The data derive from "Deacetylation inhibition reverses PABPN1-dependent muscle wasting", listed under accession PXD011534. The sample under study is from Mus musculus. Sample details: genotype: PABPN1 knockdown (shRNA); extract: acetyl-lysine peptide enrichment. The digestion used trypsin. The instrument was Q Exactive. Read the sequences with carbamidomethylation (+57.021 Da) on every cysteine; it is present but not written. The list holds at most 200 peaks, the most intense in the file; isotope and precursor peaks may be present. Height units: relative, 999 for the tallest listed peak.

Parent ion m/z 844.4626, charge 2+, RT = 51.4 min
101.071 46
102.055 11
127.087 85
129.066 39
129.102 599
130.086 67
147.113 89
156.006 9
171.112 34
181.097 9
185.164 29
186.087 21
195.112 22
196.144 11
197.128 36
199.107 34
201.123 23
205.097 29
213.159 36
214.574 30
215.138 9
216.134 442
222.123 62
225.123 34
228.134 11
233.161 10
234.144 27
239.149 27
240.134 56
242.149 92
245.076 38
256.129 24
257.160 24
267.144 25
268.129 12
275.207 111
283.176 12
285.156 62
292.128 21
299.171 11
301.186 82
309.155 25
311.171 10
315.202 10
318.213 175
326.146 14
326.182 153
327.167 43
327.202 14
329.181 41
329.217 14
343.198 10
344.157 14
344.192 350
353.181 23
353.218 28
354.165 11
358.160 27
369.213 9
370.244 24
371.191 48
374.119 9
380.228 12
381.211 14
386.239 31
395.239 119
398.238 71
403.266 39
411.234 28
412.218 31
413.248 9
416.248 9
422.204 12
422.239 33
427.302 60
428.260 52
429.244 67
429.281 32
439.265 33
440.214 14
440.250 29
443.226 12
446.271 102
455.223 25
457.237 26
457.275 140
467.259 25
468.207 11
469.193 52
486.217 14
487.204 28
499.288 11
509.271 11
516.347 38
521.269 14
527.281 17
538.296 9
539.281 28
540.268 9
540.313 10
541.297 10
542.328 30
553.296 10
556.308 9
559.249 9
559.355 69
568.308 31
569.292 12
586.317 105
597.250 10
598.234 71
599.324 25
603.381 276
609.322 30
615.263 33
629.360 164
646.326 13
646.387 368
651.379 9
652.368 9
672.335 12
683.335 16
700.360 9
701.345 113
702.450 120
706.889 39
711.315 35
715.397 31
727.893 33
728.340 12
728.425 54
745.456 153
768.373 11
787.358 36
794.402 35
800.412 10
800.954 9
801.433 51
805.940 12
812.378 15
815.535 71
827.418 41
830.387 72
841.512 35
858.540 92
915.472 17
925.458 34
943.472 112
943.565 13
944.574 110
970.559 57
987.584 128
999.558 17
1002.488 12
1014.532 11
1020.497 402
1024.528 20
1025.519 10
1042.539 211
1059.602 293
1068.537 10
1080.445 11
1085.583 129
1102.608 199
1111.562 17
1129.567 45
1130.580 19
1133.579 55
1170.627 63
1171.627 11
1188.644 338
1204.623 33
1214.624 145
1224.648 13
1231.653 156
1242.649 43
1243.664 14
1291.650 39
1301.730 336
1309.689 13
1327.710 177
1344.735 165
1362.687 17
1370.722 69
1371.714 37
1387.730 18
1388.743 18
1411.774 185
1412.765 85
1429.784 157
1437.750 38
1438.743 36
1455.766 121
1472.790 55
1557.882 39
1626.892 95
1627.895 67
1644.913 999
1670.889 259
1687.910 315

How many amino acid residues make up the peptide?
Residues: 14.

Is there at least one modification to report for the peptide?
Yes. What should be reported: carbamylation on K13.

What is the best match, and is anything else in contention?
SKQLEDELVSLQK(carb)K
Confidence: 90%

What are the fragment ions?
129.102 = y1-H2O, 216.134 = b2, 646.387 = y5, 344.192 = b3, 1687.910 = precursor, 1042.539 = b9, 1102.608 = y9, 1327.710 = y11-NH3, 318.213 = y2, 1344.735 = y11, 629.360 = y5-NH3, 1231.653 = y10, 745.456 = y6, 326.182 = b3-H2O, 1214.624 = y10-NH3, 457.275 = b4, 1085.583 = y9-NH3, 987.584 = y8, 1455.766 = y12-NH3, 701.345 = b6, 943.472 = b8, 586.317 = b5, 446.271 = y3, 242.149 = int. QL, 858.540 = y7, 147.113 = y1, 301.186 = y2-NH3, 830.387 = b7, 1370.722 = b12, 559.355 = y4, 130.086 = y1-NH3, 429.244 = y3-NH3, 970.559 = y8-NH3, 1472.790 = y12, 728.425 = y6-NH3, 428.260 = y3-H2O, 371.191 = int. QLE, 101.071 = Imm-Q, 1129.567 = b10, 327.167 = b3-NH3, 1242.649 = b11, 329.181 = int. SLQ, 245.076 = int. ED, 1371.714 = b12 isotope, 213.159 = int. LV, 841.512 = y7-NH3, 925.458 = b8-H2O, 199.107 = b2-NH3, 439.265 = b4-H2O, 727.893 = y12-H2O++, 429.281 = a4, 568.308 = b5-H2O, 542.328 = y4-NH3, 185.164 = int. LV-CO, 440.250 = b4-NH3, 487.204 = int. LEDE, 358.160 = int. LED, 370.244 = int. KQL, 257.160 = int. KQ, 201.123 = int. SL, 353.181 = int. QLE-H2O, 1024.528 = b9-H2O, 1130.580 = b10 isotope, 1111.562 = b10-H2O, 915.472 = a8, 683.335 = b6-H2O, 812.378 = b7-H2O, 486.217 = int. QLED, 1224.648 = b11-H2O, 569.292 = b5-NH3, 102.055 = Imm-E, 499.288 = int. KQLE, 311.171 = int. SLQ-H2O, 1025.519 = b9-NH3, 800.954 = y13++, 413.248 = int. LQK(carb), 374.119 = int. EDE